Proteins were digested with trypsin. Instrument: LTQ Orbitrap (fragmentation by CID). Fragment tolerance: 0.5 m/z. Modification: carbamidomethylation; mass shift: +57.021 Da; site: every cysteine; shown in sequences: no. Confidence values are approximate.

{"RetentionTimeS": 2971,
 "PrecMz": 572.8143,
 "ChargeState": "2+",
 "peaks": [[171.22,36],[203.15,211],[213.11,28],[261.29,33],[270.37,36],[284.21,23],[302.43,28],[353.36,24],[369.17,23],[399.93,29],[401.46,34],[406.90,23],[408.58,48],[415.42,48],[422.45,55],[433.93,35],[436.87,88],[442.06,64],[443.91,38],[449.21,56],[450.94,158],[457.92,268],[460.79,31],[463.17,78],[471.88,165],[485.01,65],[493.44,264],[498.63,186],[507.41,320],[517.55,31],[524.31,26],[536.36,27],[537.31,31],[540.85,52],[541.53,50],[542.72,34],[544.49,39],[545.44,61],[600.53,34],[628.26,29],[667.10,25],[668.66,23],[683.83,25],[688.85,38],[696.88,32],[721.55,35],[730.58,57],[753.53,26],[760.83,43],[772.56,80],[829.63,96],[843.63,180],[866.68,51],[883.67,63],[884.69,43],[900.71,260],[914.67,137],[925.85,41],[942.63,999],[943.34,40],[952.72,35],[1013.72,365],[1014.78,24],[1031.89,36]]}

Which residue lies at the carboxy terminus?
It is leucine or isoleucine (L/I).

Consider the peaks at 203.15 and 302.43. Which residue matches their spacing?
Here the gap is 99.28, a match for valine (V) with its residue mass of 99.07.

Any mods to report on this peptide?
No modification to report.

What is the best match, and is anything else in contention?
IFFHLNAVAL [99%]

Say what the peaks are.
942.63: b_8
1013.72: b_9
507.41: b_9(2+)
203.15: y_2
498.63: b_9-H2O(2+)
843.63: b_7
471.88: b_8(2+)
914.67: a_8
772.56: b_6
545.44: b_4
600.53: y_6
261.29: b_2
302.43: y_3
1014.78: b_9+i

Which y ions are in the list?
y2, y3 and y6.